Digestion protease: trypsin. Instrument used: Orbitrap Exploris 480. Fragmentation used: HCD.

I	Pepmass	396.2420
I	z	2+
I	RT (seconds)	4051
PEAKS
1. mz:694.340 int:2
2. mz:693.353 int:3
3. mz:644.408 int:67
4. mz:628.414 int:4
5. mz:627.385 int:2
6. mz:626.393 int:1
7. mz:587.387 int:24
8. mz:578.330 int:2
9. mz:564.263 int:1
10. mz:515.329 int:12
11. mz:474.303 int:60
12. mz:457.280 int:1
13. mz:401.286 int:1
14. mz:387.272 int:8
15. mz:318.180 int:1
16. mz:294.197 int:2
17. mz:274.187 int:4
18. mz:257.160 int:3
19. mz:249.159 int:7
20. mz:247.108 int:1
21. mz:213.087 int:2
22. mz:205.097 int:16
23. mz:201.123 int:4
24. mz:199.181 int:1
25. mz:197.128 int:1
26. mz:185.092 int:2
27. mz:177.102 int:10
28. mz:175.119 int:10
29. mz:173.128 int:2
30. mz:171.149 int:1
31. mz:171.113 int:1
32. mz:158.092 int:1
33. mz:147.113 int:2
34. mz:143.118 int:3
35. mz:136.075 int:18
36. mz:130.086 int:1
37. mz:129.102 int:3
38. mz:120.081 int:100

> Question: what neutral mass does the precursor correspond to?
From (m/z − 1.00728) × 2 we get 790.469 Da.

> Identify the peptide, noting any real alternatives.
FGISLVR
Chance of being right: 99%

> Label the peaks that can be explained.
Imm-F at 120.081 | internal GI-CO at 143.118 | y_1-NH3 at 158.092 | internal GI at 171.113 | internal IS-CO at 173.128 | y_1 at 175.119 | a_2 at 177.102 | internal IS at 201.123 | b_2 at 205.097 | y_2-NH3 at 257.160 | y_2 at 274.187 | y_5²⁺ at 294.197 | b_3 at 318.180 | y_3 at 387.272 | y_4-NH3 at 457.280 | y_4 at 474.303 | y_5 at 587.387 | y_6-H2O at 626.393 | y_6-NH3 at 627.385 | y_6 at 644.408

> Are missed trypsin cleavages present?
None were missed.

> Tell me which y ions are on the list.
y1, y2, y3, y4, y5 and y6.